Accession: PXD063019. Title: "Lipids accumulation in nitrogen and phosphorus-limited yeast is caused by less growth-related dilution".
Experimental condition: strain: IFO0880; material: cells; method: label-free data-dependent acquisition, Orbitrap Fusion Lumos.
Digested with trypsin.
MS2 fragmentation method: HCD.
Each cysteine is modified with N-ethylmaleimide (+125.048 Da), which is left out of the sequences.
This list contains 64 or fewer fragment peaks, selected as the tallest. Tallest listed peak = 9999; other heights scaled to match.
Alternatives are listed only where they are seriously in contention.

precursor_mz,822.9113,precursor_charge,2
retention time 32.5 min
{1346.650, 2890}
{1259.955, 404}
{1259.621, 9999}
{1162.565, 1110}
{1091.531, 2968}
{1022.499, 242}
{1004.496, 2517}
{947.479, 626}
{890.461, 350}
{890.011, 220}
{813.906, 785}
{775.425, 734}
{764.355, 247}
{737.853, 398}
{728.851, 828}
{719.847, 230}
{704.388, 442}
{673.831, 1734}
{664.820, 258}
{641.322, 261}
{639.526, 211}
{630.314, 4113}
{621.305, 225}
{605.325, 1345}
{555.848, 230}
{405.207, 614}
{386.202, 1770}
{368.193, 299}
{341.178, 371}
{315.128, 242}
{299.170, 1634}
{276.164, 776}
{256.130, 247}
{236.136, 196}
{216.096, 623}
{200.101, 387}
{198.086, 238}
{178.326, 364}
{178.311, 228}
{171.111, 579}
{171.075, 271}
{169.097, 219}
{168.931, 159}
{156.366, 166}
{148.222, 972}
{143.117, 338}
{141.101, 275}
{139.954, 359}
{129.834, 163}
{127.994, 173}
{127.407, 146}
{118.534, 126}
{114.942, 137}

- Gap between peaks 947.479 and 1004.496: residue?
  Gap of 57.017 observed, consistent with residue mass 57.021 for glycine (G).

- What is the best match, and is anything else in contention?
  VAQSPASGGDAVTVETR
Probability correct: 0.99

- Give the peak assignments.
  int(PA-CO): 141.10
a2: 143.12
int(PA): 169.10
b2: 171.11
int(QS-H2O): 198.09
int(AQ): 200.10
int(QS): 216.10
int(SPA): 256.13
y2: 276.16
b3: 299.17
b4-H2O: 368.19
b4: 386.20
y3: 405.21
y5: 605.33
y13-H2O^2: 621.31
y13^2: 630.31
b7: 641.32
y14-H2O^2: 664.82
y14^2: 673.83
y6: 704.39
y15-H2O^2: 728.85
y15^2: 737.85
y7: 775.43
p-H2O^2: 813.91
y8: 890.46
y9: 947.48
y10: 1004.50
b12-H2O: 1022.50
y11: 1091.53
y12: 1162.57
y13: 1259.62
y14: 1346.65

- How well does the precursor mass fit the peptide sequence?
  The mass error is -2.1 ppm, as the calculated m/z is 822.9130.

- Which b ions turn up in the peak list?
  b2, b3, b4 and b7.

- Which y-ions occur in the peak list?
  y2, y3, y5, y6, y7, y8, y9, y10, y11, y12, y13, y14 and y15.

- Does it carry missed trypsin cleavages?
  No missed sites.